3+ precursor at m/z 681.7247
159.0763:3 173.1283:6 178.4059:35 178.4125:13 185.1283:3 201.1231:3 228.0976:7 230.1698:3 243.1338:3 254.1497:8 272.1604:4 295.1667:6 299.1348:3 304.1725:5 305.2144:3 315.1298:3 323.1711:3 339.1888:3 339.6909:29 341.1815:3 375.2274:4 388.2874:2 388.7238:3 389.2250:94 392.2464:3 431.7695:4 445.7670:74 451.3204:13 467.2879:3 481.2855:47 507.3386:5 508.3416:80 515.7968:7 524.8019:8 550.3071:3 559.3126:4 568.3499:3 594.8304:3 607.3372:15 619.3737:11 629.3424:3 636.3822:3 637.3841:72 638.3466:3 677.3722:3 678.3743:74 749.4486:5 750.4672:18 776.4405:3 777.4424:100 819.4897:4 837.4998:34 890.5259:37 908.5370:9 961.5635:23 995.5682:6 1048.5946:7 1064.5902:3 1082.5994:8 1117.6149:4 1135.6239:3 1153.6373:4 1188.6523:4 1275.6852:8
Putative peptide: [TMTpro]-SSQAVLASSASLEGK[TMTpro] (firm, 99%)
Modifications: a TMTpro tag on the N-terminus and a TMTpro tag on K15
Formula: C75[13C]14H153N19[15N]4O30
Mass error: +0.9 ppm
Intensity explained: 67%
From protein: EARP and GARP complex-interacting protein 1 (EIPR1, Q53HC9)
Protein positions: 168-182
Protein's organism: Homo sapiens
Fragment assignments:
451.3204	y1 +K[TMTpro]
508.3416	y2 +G
637.3841	y3 +E
750.4672	y4 +L
837.4998	y5 +S
908.5370	y6 +A
995.5682	y7 +S
1082.5994	y8 +S
1153.6373	y9 +A
392.2464	b1 +[TMTpro]-S
607.3372	b3 +SQ
678.3743	b4 +A
777.4424	b5 +V
890.5259	b6 +L
961.5635	b7 +A
1048.5946	b8 +S
1135.6239	b9 +S
619.3737	y3-H2O
819.4897	y5-H2O
445.7670	y6-H2O²⁺
1064.5902	y8-H2O
1117.6149	b9-H2O
1188.6523	b10-H2O
1275.6852	b11-H2O
749.4486	a5
159.0763	int AS
173.1283	int SL-CO
185.1283	int LA
201.1231	int SL
243.1338	int LE
254.1497	int LAS-H2O
272.1604	int LAS
305.2144	intact tag

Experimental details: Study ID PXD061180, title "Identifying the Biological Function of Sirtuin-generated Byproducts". Species of origin: Homo sapiens. Sample conditions: strain: HCT116; material: cell lysate; extract: soluble fraction after 48-58 °C heat gradient; multiplexed treatments: water control, O-acetyl-ADP-ribose, ADP-ribose, nicotinamide, NAD, AMP (1 mM each). Protease used: trypsin. Mass spectrometer: Orbitrap Fusion Lumos. Fragmentation method: HCD.